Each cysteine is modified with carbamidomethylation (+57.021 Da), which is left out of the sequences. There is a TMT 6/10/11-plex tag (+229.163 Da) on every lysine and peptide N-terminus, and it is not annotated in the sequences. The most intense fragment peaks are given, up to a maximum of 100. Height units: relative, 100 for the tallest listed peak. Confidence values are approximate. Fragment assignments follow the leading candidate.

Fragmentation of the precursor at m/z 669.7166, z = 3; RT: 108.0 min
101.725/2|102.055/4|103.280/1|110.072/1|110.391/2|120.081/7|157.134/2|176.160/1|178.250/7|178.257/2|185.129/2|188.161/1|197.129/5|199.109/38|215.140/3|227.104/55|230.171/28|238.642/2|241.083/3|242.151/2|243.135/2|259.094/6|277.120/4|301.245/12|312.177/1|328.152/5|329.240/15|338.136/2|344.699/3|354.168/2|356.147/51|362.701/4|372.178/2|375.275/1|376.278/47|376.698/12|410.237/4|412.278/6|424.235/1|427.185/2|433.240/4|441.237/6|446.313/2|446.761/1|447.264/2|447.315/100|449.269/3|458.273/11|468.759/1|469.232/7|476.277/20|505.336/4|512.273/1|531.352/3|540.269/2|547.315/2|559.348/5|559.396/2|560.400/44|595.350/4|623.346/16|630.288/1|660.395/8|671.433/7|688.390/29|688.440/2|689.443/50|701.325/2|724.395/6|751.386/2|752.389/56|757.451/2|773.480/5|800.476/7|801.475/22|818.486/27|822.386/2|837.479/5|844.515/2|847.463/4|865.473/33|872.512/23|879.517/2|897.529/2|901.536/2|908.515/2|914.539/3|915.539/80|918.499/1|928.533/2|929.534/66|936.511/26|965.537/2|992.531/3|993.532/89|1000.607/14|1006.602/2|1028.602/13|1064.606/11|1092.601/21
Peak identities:
102.055 imm. E
120.081 imm. F
157.134 internal-LA-CO
185.129 internal-LA
197.129 internal-VP
199.109 internal-PE-CO
215.140 internal-EL-CO
227.104 internal-PE
230.171 tag ion
241.083 internal-EE-H2O
242.151 internal-LAG
243.135 internal-EL
259.094 internal-EE
277.120 internal-FE
301.245 a1
329.240 b1
338.136 internal-PEE-H2O
354.168 internal-EEI-H2O
356.147 internal-PEE
372.178 internal-EEI
376.278 y1
412.278 b2-CH4SO
447.315 y2
449.269 y6-H2O++
458.273 y6++
469.232 internal-PEEI
476.277 b2
540.269 internal-PEEIA
559.348 b3-CH4SO
560.400 y3
595.350 a3
623.346 b3
671.433 y4-H2O
688.390 b4-CH4SO
689.443 y4
724.395 a4
752.389 b4
800.476 y5-H2O
801.475 b5-CH4SO
818.486 y5
837.479 a5
847.463 b5-H2O
865.473 b5
872.512 b6-CH4SO
897.529 y6-H2O
908.515 a6
915.539 y6
918.499 b6-H2O
929.534 b7-CH4SO
936.511 b6
965.537 a7
993.532 b7
1028.602 b8-CH4SO
1064.606 a8
1092.601 b8
Peptide call: VM[Oxidation]FELAGVPEEIAK (prob. 0.99)
Mods: oxidation on M2 | Formula: C86[13C]8H153N17[15N]2O26S | Calculated monoisotopic mass: 2006.1164 Da | Taxon: Desulfitobacterium hafniense

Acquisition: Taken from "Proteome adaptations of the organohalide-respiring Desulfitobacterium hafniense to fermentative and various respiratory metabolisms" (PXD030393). The sample is from Desulfitobacterium hafniense DCB-2. Experimental condition: strain: DCB-2; material: cells; extract: OFF-Gel peptide fraction; fraction: 02. Enzymatic digestion was performed using trypsin. The instrument was Orbitrap Fusion Lumos, and the fragmentation method was HCD.